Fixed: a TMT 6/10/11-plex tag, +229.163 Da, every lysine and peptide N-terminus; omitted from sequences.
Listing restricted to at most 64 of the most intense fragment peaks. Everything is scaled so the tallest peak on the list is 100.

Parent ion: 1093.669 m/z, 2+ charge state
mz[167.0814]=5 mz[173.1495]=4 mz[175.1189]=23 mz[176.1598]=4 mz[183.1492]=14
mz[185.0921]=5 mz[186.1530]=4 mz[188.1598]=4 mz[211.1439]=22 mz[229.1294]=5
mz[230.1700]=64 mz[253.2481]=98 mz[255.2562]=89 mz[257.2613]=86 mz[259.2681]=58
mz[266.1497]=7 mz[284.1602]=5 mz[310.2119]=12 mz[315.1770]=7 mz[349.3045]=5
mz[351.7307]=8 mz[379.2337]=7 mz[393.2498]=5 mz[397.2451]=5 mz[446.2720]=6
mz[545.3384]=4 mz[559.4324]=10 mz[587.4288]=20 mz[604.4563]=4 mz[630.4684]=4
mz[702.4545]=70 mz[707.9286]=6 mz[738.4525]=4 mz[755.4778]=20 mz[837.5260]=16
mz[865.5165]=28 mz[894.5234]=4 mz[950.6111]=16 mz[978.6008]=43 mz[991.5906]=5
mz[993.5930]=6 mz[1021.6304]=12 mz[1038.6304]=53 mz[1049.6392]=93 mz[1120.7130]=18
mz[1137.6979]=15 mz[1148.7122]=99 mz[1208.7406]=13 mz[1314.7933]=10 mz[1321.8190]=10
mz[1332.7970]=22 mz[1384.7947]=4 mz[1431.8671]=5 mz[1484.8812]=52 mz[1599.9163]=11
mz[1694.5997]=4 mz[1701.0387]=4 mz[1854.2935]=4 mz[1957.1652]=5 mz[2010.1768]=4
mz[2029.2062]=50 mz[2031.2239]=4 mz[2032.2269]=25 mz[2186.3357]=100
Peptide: KDYLAVPSVPLVSLAR (confidence 99%)
Modified residues: only the fixed ones; Cleavages seen: 11 of 15; Neutral mass: 2185.323 Da; Residues the ladder does not order: P7-S8, P10-L11, S13-A15
Fragment matches: internal-PS-H2O at 167.0814; y1 at 175.1189; internal-PL-CO at 183.1492; internal-PS at 185.0921; internal-PL at 211.1439; y2-NH3 at 229.1294; cleaved tag at 230.1700; internal-VPS-H2O at 266.1497; internal-VPS at 284.1602; internal-VPL at 310.2119; internal-SVPL at 397.2451; y4 at 446.2720; y5 at 545.3384; a1 at 559.4324; b1 at 587.4288; b2 at 702.4545; y7-NH3 at 738.4525; y7 at 755.4778; a3 at 837.5260; b3 at 865.5165; a4 at 950.6111; b4 at 978.6008; y10 at 1038.6304; b5 at 1049.6392; a6 at 1120.7130; y11 at 1137.6979; b6 at 1148.7122; y12 at 1208.7406; b8-H2O at 1314.7933; y13 at 1321.8190; b8 at 1332.7970; b9 at 1431.8671; y14 at 1484.8812; y15 at 1599.9163; precursor at 2186.3357

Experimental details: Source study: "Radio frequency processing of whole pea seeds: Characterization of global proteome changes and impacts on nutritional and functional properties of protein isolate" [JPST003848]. The origin of the sample is Lathyrus oleraceus subsp. oleraceus. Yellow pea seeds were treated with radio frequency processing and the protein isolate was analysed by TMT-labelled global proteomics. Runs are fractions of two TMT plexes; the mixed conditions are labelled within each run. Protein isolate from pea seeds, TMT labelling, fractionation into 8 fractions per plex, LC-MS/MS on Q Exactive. Experimental condition: material: seed protein isolate. Digestion of the proteins employed trypsin. Instrument for these spectra: Q Exactive.